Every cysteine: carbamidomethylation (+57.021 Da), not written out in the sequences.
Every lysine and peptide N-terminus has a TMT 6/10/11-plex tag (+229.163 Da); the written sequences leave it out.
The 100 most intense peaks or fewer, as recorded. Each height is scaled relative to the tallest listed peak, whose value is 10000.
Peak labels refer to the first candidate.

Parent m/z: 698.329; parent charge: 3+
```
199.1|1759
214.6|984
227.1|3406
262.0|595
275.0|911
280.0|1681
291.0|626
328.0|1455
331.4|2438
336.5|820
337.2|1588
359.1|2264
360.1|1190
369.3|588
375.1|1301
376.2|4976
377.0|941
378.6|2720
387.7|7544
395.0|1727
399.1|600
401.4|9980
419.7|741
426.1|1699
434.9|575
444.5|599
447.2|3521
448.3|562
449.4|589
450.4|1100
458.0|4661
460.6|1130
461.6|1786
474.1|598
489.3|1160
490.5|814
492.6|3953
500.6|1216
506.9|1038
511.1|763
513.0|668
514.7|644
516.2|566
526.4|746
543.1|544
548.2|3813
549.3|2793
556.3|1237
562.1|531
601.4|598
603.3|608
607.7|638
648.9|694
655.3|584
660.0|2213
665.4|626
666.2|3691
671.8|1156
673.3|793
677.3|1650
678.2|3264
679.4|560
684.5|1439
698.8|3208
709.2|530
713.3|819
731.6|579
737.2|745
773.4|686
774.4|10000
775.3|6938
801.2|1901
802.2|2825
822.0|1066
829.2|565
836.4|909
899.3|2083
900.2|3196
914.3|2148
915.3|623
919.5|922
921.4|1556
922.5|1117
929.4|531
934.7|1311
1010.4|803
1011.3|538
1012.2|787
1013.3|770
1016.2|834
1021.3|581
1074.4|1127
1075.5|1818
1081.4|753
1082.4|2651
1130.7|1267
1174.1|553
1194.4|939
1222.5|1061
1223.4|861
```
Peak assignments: {"359.1": "b(1)", "376.2": "y(1)", "377.0": "y(1) iso1", "387.7": "y(5)(2+)", "447.2": "y(2)", "448.3": "y(2) iso1", "458.0": "b(6)-H3PO4(2+)", "506.9": "b(6)(2+)", "548.2": "y(3)", "660.0": "b(9)-H3PO4(2+) or b(8)(2+)", "666.2": "prec-H3PO4(3+)", "677.3": "y(4)", "773.4": "b(10)(2+)", "774.4": "y(5)", "801.2": "b(5)-H3PO4", "899.3": "b(5)", "914.3": "b(6)-H3PO4", "915.3": "b(6)-H3PO4 iso1", "921.4": "y(6)", "922.5": "y(6) iso1", "1012.2": "b(6)", "1074.4": "b(7)-H3PO4", "1081.4": "y(7)"}
Candidate: EPS(ph)M(ox)ELCFPETAK (prob. 99%)
Mods: phosphorylation on S3 and oxidation on M4
Intensity explained: 36%
Precursor neutral mass: 2091.965 Da
Order not shown by the fragments: P2-E5

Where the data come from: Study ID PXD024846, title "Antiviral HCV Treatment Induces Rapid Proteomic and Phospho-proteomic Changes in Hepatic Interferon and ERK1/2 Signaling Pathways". The specimen is from Homo sapiens. Sample conditions: material: liver biopsy; clinical group: chronic hepatitis C virus infection; treatment: before and after direct-acting antiviral therapy mixed in TMT plex. Source instrument: Orbitrap Fusion. The fragment scans are low resolution (about ±0.5 m/z).